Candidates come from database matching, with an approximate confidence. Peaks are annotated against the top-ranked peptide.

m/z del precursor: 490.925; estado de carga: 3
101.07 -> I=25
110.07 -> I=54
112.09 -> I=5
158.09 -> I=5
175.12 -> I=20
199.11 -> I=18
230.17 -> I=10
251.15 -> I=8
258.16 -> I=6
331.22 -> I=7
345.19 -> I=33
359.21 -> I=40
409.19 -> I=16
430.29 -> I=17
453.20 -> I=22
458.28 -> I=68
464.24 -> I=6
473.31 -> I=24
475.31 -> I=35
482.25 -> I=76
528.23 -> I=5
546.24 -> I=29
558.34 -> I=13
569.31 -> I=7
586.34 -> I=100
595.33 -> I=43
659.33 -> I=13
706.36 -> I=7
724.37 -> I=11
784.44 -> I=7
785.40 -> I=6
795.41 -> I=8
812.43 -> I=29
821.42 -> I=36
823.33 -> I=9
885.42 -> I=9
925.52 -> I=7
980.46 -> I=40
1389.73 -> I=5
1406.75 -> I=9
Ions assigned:
y1	175.12
y3	409.19
y4	546.24
y5	659.33
y7	885.42
b1	359.21
b2	458.28
b3	586.34
b5	812.43
b6	925.52
y1-NH3	158.09
y2-CH4SO	258.16
y3-CH4SO	345.19
y4-CH4SO	482.25
y4-H2O	528.23
y5-CH4SO	595.33
y6-CH4SO	724.37
y7-CH4SO	821.42
b3-NH3	569.31
b5-NH3	795.41
a1	331.22
a2	430.29
a3	558.34
a5	784.44
LH internal	251.15
Imm-Q	101.07
Imm-H	110.07
Imm-R-NH3	112.09
cleaved tag	230.17
Possible peptides: {"(+229.16)-EVQPELHSM(+15.99)R": "near certain"}
Elemental formula: C59[13C]4H104N17[15N]O20S; Backbone bonds with an ion: 7 of 9; Taxon: Nematostella vectensis; Order not shown by the fragments: P4-E5, S8-M9

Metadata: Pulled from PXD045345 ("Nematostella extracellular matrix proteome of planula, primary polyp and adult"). The sample is from Nematostella vectensis. Experimental condition: material: decellularized mesoglea (extracellular matrix). Digestion enzyme: trypsin. The experiment used Q Exactive as its mass spectrometer.